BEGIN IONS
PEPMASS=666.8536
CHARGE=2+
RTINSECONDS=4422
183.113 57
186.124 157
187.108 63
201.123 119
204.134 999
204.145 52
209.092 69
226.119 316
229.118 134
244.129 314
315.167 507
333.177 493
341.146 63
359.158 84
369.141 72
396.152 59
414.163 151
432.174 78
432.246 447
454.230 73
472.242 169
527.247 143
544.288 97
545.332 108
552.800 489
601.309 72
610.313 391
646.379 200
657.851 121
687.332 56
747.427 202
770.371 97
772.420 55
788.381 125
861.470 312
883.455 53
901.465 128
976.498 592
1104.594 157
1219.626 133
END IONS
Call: IDKDNTTIVEGK
Certainty: 0.99
Lower-ranked matches: nothing close
Mods: none
Elemental formula: C56H97N15O22
Theoretical neutral mass: 1331.6933 Da
Error: -0.5 ppm
Matched intensity: 87%
Bond coverage: 10 of 11
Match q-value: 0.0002
Protein: Chaperonin GroEL (groEL, Q8KF02)
Residues: 325-336
Species: Chlorobaculum tepidum
Termini: one end was not made by the enzyme
Peak annotations:
| m/z | ion |
|---|---|
| 204.134 | y2 |
| 976.498 | y9 |
| 315.167 | y3-H2O |
| 333.177 | y3 |
| 552.800 | y10++ |
| 432.246 | y4 |
| 610.313 | y11++ |
| 244.129 | DK internal |
| 861.470 | y8 |
| 747.427 | y7 |
| 646.379 | y6 |
| 472.242 | b4 |
| 1104.594 | y10 |
| 186.124 | y2-H2O |
| 229.118 | b2 |
| 1219.626 | y11 |
| 901.465 | b8 |
| 788.381 | b7 |
| 657.851 | parent-H2O++ |
| 201.123 | a2 |
| 545.332 | y5 |
| 770.371 | b7-H2O |
| 544.288 | y10-NH3++ |
| 359.158 | DKD internal |
| 432.174 | DNTT internal |
| 454.230 | b4-H2O |
| 601.309 | y11-H2O++ |
| 187.108 | y2-NH3 |
| 687.332 | b6 |
| 883.455 | b8-H2O |

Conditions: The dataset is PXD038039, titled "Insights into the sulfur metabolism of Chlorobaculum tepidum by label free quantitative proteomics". The specimen is from Chlorobaculum tepidum TLS. Sample conditions: material: whole cell lysate; time: 40 hours post incubation. The digesting enzyme was trypsin. Precursor fragmentation: HCD.